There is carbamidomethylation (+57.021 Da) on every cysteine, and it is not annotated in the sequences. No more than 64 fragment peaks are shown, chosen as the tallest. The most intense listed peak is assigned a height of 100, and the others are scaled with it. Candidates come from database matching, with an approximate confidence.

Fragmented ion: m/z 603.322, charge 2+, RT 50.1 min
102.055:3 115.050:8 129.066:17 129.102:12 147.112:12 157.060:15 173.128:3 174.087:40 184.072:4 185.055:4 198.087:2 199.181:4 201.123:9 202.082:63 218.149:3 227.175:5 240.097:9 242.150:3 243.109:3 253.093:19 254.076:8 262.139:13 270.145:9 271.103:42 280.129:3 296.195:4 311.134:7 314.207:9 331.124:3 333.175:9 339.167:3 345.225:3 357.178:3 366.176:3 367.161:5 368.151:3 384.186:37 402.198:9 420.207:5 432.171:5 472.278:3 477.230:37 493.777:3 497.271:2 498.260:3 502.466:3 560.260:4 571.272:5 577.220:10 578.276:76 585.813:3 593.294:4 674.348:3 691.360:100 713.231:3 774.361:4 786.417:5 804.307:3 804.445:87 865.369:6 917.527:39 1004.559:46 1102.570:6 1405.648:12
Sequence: NSSLLLTGSADK (almost certain, 99%)
Mods: none; Cleavages seen: 10 of 11; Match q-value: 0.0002; Protein match: AT05261p (CG31652, Q58CJ1); Protein positions: 476-487; Precursor neutral mass: 1204.629 Da
Identified fragments: {"y1": 147.11, "y2": 262.14, "y3": 333.18, "y4": 420.21, "y5": 477.23, "y6": 578.28, "y7": 691.36, "y8": 804.45, "y9": 917.53, "y10": 1004.56, "b2": 202.08, "b4": 402.20, "y1-H2O": 129.10, "y10-H2O^2": 493.78, "b2-H2O": 184.07, "b2-NH3": 185.06, "b3-H2O": 271.10, "b4-H2O": 384.19, "b5-H2O": 497.27, "b5-NH3": 498.26, "a2": 174.09, "int SL-CO": 173.13, "int LL-CO": 199.18, "int SL": 201.12, "int LL": 227.18, "int SLL-H2O": 296.20, "int SLL": 314.21, "int GSAD": 331.12}

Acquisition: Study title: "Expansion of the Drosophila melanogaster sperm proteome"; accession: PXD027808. Material from Drosophila melanogaster was analysed. Conditions of this sample: strain: w1118; material: sperm from seminal vesicles; time: 7 days old; medium: cornmeal medium. Proteolysis was carried out with trypsin. The peptides were measured on Q Exactive.